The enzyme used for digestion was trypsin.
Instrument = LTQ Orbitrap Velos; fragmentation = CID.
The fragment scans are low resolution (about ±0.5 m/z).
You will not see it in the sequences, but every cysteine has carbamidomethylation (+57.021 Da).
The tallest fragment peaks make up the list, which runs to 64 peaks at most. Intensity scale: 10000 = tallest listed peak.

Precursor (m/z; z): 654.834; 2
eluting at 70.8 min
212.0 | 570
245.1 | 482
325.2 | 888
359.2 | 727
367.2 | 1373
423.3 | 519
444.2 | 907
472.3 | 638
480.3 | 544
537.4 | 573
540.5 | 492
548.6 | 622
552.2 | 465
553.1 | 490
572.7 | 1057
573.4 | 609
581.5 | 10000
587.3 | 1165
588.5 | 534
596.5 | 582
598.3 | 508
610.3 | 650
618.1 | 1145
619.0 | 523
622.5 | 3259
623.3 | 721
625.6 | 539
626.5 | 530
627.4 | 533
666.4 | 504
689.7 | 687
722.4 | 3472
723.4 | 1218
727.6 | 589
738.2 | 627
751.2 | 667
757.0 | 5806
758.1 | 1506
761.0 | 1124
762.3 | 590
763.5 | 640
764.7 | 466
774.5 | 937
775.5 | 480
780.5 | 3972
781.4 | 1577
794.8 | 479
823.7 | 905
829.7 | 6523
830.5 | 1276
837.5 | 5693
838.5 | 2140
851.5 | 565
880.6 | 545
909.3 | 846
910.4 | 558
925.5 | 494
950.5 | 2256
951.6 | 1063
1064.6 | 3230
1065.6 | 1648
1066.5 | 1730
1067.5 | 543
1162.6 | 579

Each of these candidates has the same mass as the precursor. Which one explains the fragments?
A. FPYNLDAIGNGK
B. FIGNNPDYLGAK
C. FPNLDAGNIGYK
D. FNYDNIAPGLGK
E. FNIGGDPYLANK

Final answer: C, FPNLDAGNIGYK. Totals of matched b and y ions: 4 for A, 5 for B, 13 for C, 4 for D and 2 for E.

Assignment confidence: very high
Assigned peaks: [(367.2, "y3"), (480.3, "y4"), (722.4, "y7"), (837.5, "y8"), (950.5, "y9"), (1064.6, "y10"), (581.5, "y11++"), (245.1, "b2"), (359.2, "b3"), (472.3, "b4"), (587.3, "b5"), (1162.6, "b11"), (925.5, "b9-NH3"), (588.5, "b5 isotope"), (723.4, "y7 isotope"), (838.5, "y8 isotope"), (951.6, "y9 isotope"), (1065.6, "y10 isotope")]